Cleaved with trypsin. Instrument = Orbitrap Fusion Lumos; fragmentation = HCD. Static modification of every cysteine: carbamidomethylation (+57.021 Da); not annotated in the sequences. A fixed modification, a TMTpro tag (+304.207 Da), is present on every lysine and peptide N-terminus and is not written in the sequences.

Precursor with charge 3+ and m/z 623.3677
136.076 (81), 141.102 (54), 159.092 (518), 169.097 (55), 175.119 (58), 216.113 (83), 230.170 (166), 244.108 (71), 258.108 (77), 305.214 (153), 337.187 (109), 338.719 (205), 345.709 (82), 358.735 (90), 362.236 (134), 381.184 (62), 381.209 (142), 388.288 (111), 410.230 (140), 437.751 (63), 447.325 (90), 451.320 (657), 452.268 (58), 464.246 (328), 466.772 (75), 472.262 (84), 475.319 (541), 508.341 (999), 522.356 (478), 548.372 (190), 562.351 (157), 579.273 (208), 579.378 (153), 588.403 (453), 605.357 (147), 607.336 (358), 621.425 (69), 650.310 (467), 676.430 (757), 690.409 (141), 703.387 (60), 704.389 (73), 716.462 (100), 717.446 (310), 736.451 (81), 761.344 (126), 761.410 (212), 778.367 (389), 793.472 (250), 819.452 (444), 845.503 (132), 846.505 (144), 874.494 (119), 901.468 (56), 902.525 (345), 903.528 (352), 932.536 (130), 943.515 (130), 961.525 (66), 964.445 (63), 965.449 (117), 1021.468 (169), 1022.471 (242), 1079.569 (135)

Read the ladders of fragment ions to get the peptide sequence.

The neutral mass is 1867.081 Da for the 3+ precursor at m/z 623.3677.

The y series is read from the C-terminus and starts from water plus a proton (19.018):
y1 451.320: +432.302 = K(+304.21)
y2 508.341: +57.021 = G
y3 579.378: +71.037 = A
y4 676.430: +97.052 = P
The gap from the last y ion to the whole peptide (MH+) is 1191.66, which corresponds to a stretch of undetermined residues

Here is the b series, read from the N-terminus and starting from a proton (1.007):
b1 362.236: +361.229 = G with the terminal +304.21
b3 562.351: +200.115 = possibly L/I + S, or T + V
b4 690.409: +128.058 = Q
b5 819.452: +129.043 = E
b6 932.536: +113.084 = L/I
b7 1079.569: +147.033 = M(+15.99)

Across the two ladders, b 1079.569 to the complement of y 676.430: 113.10 = L/I

From these steps alone: G[gap 200.115]QELM[Oxidation]LPAGK. L stands for leucine or isoleucine, which have the same mass.

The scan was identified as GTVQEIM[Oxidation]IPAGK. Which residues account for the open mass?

TV weighs 200.116, for the gap of 200.115.
Calculated mass 1867.073 Da; observed 1867.081 Da.

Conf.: near certain, 99%
Peak assignments: y(2) (508.34), y(4) (676.43), y(1) (451.32), b(5) (819.45), y(4)²⁺ (338.72), b(3) (562.35), y(3) (579.38), cleaved tag (305.21), b(4) (690.41), b(7) (1079.57), b(1) (362.24), b(6) (932.54)